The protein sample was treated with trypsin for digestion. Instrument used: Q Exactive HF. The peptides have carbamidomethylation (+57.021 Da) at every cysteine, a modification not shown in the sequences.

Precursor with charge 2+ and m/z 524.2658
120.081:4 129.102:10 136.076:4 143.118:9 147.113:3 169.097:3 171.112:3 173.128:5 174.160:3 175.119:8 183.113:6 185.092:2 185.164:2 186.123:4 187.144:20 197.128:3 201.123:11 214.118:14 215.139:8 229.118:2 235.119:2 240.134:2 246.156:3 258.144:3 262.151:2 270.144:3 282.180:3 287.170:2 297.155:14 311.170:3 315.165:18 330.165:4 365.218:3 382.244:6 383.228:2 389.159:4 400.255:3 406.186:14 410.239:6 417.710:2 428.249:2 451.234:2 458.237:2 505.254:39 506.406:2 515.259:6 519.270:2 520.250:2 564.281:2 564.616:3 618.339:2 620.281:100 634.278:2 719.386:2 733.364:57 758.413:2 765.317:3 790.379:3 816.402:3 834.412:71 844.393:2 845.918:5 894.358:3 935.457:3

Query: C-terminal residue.
Arginine, symbol R.

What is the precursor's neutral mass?
Computed: 1046.517 Da. Method: (m/z − 1.00728) × 2.

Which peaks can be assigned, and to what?
175.119: y1; 246.156: y2; 406.186: y3; 505.254: y4; 620.281: y5; 733.364: y6; 834.412: y7; 417.710: y7 2+; 214.118: b3; 315.165: b4; 428.249: b5; 389.159: y3-NH3; 816.402: y7-H2O; 458.237: y8-H2O 2+; 297.155: b4-H2O; 410.239: b5-H2O; 186.123: a3; 287.170: a4; 400.255: a5; 515.259: prec-H2O 2+; 173.128: internal VT-CO; 183.113: internal VT-H2O; 187.144: internal TL-CO; 197.128: internal TL-H2O; 201.123: internal VT; 215.139: internal TL; 229.118: internal LD; 240.134: internal GVT-H2O; 258.144: internal GVT; 330.165: internal TLD

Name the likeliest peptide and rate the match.
GGVTLDVCAR (almost certain, 99%)